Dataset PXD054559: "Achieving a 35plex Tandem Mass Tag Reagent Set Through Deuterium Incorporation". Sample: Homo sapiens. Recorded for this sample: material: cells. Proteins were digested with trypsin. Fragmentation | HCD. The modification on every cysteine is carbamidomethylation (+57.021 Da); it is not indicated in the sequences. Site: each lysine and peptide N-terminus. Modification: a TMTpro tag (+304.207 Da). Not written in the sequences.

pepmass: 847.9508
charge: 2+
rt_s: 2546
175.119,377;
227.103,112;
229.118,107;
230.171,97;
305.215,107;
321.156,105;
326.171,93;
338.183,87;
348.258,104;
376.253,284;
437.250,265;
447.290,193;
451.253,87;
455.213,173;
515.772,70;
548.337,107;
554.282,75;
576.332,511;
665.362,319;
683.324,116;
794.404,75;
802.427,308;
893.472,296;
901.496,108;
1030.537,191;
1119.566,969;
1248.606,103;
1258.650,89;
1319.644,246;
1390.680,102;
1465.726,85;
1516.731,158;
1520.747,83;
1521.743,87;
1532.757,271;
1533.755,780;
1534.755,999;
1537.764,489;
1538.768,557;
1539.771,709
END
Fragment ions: 175.119 y1 +R, 338.183 y2 +Y, 437.250 y3 +V, 665.362 y5 +VE, 794.404 y6 +E, 893.472 y7 +V, 1119.566 y9 +PE, 1248.606 y10 +E, 1319.644 y11 +A, 376.253 b1 +A, 447.290 b2 +A, 576.332 b3 +E, 802.427 b5 +PE, 901.496 b6 +V, 1030.537 b7 +E, 1258.650 b9 +VE, 321.156 y2-17, 348.258 a1, 548.337 a3, 227.103 EP internal, 229.118 EV internal, 326.171 PEV internal, 455.213 EPEV internal, 554.282 PEVEV internal, 683.324 PEVEVE internal, 305.215 tag ion
Call: AAEPEVEVEVYR
Certainty: near certain
PTMs: only the fixed ones
Chemical formula: C69[13C]7H120N16[15N]2O25
Calculated mass: 1693.8848 Da
Matched intensity: 55%
Bond coverage: 9 of 11
Source protein: Uncharacterized protein KIAA0930 (KIAA0930, Q6ICG6)
Organism: Homo sapiens
Observed mass: 1693.887 Da